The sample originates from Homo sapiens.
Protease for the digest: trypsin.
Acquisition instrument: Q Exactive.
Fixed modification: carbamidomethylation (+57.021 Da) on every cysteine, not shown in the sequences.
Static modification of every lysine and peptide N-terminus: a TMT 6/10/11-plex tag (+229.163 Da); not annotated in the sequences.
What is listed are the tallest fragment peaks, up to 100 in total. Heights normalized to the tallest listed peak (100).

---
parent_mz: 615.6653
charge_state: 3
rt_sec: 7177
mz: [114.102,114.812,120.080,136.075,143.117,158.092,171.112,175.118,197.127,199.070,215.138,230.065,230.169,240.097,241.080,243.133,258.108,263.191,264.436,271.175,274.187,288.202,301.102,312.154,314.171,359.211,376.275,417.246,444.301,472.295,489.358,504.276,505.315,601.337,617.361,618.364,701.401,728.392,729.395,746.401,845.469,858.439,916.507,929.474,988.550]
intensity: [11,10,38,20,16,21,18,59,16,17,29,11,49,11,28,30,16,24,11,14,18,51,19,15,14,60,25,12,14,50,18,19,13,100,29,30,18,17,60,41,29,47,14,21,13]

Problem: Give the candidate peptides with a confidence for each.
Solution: EIEQEAAVELSQ(deam)LR [99%]

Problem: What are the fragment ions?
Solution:
  143.117 internal-AV-CO
  158.092 y1-NH3
  171.112 internal-AV
  175.118 y1
  215.138 internal-IE-CO
  230.169 whole tag
  240.097 internal-EQ-H2O
  243.133 internal-IE
  258.108 internal-EQ
  271.175 y2-NH3
  288.202 y2
  359.211 b1
  417.246 y3
  444.301 a2
  472.295 b2
  504.276 y4
  601.337 b3
  617.361 y5
  701.401 a4
  728.392 y6-H2O
  729.395 b4
  746.401 y6
  845.469 y7
  858.439 b5
  916.507 y8
  929.474 b6

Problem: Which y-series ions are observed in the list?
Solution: y1, y2, y3, y4, y5, y6, y7 and y8.